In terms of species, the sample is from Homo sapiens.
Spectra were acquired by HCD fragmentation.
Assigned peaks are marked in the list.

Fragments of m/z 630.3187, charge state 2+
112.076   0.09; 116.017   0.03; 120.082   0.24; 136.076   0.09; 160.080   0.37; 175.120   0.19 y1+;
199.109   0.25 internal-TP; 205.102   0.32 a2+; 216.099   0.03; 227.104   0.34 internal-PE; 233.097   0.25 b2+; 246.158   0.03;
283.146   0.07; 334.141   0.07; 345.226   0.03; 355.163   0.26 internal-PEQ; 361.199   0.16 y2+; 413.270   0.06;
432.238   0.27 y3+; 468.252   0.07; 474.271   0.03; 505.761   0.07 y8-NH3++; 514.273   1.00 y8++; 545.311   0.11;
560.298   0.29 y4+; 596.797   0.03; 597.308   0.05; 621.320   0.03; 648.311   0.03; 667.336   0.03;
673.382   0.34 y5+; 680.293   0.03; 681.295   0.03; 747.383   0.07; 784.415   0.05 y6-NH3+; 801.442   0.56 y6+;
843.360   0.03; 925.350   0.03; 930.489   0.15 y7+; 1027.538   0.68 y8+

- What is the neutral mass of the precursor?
  1258.623 Da, which is the difference m/z − 1.00728 multiplied by 2.

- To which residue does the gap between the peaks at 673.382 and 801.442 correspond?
  Observed difference: 128.060. Matching residue: glutamine (Q). Residue mass: 128.059.

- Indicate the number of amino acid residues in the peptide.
  10 residues long.

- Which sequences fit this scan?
  MTPEQLQAWR
How sure: 0.99
Other candidates: none in contention

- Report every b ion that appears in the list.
  b2.